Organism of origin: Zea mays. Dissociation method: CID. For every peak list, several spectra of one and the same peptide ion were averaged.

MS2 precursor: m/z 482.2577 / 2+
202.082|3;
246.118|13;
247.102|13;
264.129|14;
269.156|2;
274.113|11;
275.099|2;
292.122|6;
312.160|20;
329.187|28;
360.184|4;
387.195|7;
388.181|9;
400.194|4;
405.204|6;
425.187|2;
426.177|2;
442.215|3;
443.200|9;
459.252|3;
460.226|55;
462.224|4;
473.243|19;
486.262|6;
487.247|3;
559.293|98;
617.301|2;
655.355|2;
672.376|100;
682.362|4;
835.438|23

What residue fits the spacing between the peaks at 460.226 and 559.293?
The spacing of 99.067 matches valine (V), whose residue mass is 99.068.

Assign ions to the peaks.
672.376	y6
559.293	y5
460.226	y4
329.187	y3
835.438	y7
312.160	y3-NH3
473.243	precursor-H2O++
264.129	a2
274.113	b2-H2O
443.200	y4-NH3
388.181	b3-NH3
387.195	b3-H2O
486.262	b4-H2O
405.204	b3
292.122	b2
442.215	y4-H2O
487.247	b4-NH3
617.301	b5-H2O
655.355	y6-NH3
275.099	b2-NH3

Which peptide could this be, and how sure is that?
QYIVMPGR (confidence 0.99)

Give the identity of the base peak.
The identity of the m/z 672.376 peak is y6: the last 6 residues (IVMPGR), charge 1+.

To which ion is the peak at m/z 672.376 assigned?
m/z 672.376 = y6; the last 6 residues (IVMPGR), charge 1+.

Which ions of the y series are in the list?
y3, y4, y5, y6 and y7.

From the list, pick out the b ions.
b2 and b3.